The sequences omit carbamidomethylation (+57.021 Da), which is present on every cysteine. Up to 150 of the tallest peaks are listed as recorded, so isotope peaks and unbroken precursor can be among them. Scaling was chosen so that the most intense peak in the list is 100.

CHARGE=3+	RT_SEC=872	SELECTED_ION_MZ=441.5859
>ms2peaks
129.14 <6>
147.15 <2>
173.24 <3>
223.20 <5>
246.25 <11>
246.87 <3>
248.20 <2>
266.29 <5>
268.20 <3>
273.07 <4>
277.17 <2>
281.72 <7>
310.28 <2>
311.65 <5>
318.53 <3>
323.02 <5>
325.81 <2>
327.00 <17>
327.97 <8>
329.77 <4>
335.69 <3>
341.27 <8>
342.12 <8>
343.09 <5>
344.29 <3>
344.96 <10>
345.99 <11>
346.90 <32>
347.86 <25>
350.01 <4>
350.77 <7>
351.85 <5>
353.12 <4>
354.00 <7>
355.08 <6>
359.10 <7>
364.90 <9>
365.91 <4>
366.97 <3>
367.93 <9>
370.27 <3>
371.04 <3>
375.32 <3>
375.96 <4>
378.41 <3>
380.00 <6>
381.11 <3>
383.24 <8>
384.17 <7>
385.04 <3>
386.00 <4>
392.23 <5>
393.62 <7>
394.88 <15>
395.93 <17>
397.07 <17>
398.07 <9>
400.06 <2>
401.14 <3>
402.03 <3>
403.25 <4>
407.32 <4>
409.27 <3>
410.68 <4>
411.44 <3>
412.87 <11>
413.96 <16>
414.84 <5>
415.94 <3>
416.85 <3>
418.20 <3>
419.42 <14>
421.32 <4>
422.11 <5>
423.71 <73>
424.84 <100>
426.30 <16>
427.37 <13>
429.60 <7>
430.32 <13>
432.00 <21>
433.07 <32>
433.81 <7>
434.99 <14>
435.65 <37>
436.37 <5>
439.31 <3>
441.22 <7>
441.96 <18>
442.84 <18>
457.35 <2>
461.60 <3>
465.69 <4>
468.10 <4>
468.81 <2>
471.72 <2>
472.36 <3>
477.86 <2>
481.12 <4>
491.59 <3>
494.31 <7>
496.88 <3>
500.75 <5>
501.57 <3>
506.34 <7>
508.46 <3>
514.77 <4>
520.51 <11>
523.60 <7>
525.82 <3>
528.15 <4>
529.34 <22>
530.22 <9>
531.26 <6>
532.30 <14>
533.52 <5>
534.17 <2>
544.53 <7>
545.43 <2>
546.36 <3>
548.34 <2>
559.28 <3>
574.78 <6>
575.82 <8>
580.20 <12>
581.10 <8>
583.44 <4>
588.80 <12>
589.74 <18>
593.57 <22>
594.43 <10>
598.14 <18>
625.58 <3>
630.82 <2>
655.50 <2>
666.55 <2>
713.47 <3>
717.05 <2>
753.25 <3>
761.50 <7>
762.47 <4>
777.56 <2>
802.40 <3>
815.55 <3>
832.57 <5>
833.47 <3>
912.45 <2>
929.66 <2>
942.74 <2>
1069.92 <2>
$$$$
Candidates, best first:
#1 HKPKATEE[Methyl]QLK	probable
Modified residues: methylation on E8
Formula: C58H99N17O18
Calculated mass: 1321.7354 Da
Mass error: +0.4 ppm
Matched intensity: 12%
Backbone bonds with an ion: 6 of 10
Observed mass: 1321.736 Da
Residues whose order the peaks leave open: P3-K4, T6-Q9
Peak identities: 435.65 prec-H2O^3; 593.57 y10^2; 529.34 y9^2; 532.30 b9^2; 588.80 b10^2; 520.51 y9-H2O^2; 246.25 b4^2; 761.50 y6; 762.47 y6+i; 147.15 y1

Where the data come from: In terms of species, the sample is from Staphylococcus aureus. The enzyme used for digestion was trypsin. The instrument in this experiment was LTQ Orbitrap Elite; ions were fragmented by CID. Low-resolution MS/MS; allow 0.5 m/z on fragment masses.